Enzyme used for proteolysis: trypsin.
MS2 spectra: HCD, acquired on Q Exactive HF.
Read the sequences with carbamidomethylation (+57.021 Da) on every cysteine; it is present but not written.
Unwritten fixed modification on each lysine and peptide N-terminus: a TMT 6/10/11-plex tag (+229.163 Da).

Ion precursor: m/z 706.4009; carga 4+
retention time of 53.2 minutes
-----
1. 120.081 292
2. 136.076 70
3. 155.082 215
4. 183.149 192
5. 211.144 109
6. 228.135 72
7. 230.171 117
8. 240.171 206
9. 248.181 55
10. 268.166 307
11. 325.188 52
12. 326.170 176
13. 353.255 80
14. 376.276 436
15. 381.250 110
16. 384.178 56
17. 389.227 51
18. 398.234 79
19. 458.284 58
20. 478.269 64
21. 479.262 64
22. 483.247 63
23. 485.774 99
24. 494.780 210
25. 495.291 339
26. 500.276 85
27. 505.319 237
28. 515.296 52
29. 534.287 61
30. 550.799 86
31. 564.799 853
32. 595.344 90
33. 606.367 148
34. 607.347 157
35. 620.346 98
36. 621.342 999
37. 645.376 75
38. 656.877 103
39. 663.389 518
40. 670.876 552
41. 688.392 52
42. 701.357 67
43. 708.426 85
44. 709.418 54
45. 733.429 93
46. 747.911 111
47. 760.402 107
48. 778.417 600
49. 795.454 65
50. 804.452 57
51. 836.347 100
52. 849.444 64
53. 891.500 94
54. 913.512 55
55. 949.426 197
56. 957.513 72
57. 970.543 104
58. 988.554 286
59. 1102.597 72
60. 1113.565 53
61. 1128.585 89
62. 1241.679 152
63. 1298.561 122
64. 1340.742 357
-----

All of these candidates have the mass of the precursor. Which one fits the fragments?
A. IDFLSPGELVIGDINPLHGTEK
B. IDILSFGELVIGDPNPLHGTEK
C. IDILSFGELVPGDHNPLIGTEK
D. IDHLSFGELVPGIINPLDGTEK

Answer: D, IDHLSFGELVPGIINPLDGTEK. Ion types: b and y; matched: 5 for A, 5 for B, 5 for C and 23 for D.

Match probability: 99%
Fragment assignments:
376.276 → y1+
505.319 → y2+
606.367 → y3+
663.389 → y4+
778.417 → y5+
891.500 → y6+
988.554 → y7+
494.780 → y7++
1102.597 → y8+
458.284 → b2+
595.344 → b3+
708.426 → b4+
795.454 → b5+
398.234 → b5++
500.276 → b7++
1128.585 → b8+
564.799 → b8++
1241.679 → b9+
621.342 → b9++
1340.742 → b10+
670.876 → b10++
747.911 → b12++
804.452 → b13++
645.376 → y4-H2O+
760.402 → y5-H2O+
970.543 → y7-H2O+
485.774 → y7-H2O++
389.227 → b5-H2O++
155.082 → internal-PG
183.149 → internal-PL-CO
211.144 → internal-PL
228.135 → internal-IN
268.166 → internal-PGI
325.188 → internal-INP
326.170 → internal-PLD
381.250 → internal-PGII
495.291 → internal-PGIIN
120.081 → imm. F
230.171 → intact tag